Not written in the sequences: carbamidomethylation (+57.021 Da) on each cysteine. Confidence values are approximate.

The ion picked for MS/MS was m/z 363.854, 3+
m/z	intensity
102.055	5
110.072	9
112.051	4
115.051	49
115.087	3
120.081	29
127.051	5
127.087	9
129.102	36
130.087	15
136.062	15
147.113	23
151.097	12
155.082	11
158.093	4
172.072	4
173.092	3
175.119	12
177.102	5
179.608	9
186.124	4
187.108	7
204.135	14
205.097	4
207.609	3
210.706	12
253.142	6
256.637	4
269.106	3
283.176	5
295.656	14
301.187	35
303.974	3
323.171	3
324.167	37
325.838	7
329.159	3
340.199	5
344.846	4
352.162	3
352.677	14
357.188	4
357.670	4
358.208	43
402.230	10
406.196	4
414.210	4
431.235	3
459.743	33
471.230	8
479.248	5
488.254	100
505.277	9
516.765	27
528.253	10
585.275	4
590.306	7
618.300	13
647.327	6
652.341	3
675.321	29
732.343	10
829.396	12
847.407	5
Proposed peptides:
1. GAERGGGSGVSR 98%
PTMs: none | Molecular formula: C41H72N18O17 | Calculated monoisotopic mass: 1088.5323 Da | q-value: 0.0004 | Protein's organism: Mus musculus | Precursor neutral mass: 1088.540 Da | Order not shown by the fragments: A2-R4, S8-S11
Assignments:
* 102.06 = imm(E)
* 158.09 = y_1-NH3
* 172.07 = GGG internal
* 175.12 = y_1
* 207.61 = b_4++
* 253.14 = y_5++
* 344.85 = y_11+++
* 357.19 = AER internal
* 414.21 = b_4
* 471.23 = b_5
* 505.28 = y_5
* 516.77 = y_11++
* 528.25 = b_6
* 585.28 = b_7

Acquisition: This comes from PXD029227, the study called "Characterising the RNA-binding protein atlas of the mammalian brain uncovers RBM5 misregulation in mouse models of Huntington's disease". The sample was obtained from Mus musculus. Sample conditions: material: brain hemisphere dissociated cells; genotype: wild type (R6/2 littermate); treatment: UV cross-linked (254 nm); extract: oligo(dT) pull-down of RNA-bound peptides; method: Q Exactive HF, C18 nanoLC, DDA. Digestion enzyme: trypsin. Fragmentation was carried out by HCD.